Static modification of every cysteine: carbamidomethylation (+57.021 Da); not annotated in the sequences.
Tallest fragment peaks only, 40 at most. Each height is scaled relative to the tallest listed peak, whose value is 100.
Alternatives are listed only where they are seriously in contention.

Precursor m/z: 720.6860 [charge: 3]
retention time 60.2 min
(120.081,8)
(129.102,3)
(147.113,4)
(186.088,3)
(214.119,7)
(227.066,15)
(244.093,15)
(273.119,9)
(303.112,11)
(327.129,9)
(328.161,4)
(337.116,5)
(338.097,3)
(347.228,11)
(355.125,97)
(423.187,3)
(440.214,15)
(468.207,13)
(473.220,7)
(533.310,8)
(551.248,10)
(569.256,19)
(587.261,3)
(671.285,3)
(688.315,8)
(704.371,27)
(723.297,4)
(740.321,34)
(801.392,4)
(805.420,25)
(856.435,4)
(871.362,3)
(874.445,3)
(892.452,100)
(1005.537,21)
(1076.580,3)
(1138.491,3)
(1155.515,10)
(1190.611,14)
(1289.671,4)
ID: [Gln->pyro-Glu]-QDQITNGMVNAISTGNWSLK (99%)
Modified residues: cyclisation to pyroglutamate on the N-terminus
Theoretical neutral mass: 2159.0317 Da
Intensity explained: 91%
Protein's organism: Homo sapiens
Measured neutral mass: 2159.036 Da
Ion assignments: 129.102: y1-H2O | 147.113: y1 | 186.088: int NA | 214.119: int VN | 227.066: b2 | 244.093: int DQ | 273.119: int TNG | 303.112: int NGM | 327.129: a3 | 337.116: b3-H2O | 338.097: b3-NH3 | 347.228: y3 | 355.125: b3 | 440.214: a4 | 468.207: b4 | 533.310: y4 | 551.248: b5-H2O | 569.256: b5 | 704.371: y6 | 723.297: b7-NH3 | 740.321: b7 | 805.420: y7 | 871.362: b8 | 874.445: y8-H2O | 892.452: y8 | 1005.537: y9 | 1076.580: y10 | 1138.491: b11-NH3 | 1155.515: b11 | 1190.611: y11

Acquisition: Source organism: Homo sapiens. Digestion: trypsin. The fragments were produced by HCD.